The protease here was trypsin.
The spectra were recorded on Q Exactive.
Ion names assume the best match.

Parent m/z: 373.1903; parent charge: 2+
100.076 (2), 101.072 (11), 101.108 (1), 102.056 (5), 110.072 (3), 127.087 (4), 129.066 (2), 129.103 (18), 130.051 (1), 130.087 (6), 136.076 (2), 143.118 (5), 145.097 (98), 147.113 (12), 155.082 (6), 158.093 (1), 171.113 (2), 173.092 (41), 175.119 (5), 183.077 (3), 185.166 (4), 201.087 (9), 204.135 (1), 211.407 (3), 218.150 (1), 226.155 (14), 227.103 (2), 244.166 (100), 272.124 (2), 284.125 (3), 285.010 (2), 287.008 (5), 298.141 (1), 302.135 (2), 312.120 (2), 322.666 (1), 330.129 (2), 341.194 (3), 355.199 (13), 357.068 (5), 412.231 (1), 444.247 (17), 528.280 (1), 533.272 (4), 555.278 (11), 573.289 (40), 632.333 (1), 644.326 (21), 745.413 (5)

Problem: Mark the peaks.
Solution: 147.113 is y1 | 244.166 is y2 | 444.247 is y4 | 573.289 is y5 | 644.326 is y6 | 322.666 is y6++ | 173.092 is b2 | 302.135 is b3 | 129.103 is y1-H2O | 130.087 is y1-NH3 | 226.155 is y2-H2O | 355.199 is y3-H2O | 555.278 is y5-H2O | 155.082 is b2-H2O | 284.125 is b3-H2O | 145.097 is a2 | 183.077 is internal-AE-H2O | 201.087 is internal-AE | 227.103 is internal-EP | 272.124 is internal-AEA | 298.141 is internal-AEP | 312.120 is internal-EAE-H2O | 330.129 is internal-EAE | 101.108 is imm(K) | 102.056 is imm(E)

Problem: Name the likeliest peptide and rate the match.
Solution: {"TAEAEPK": "99%"}

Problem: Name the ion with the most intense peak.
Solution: The signal at m/z 244.166 corresponds to y2, namely the last 2 residues (PK), charge 1+.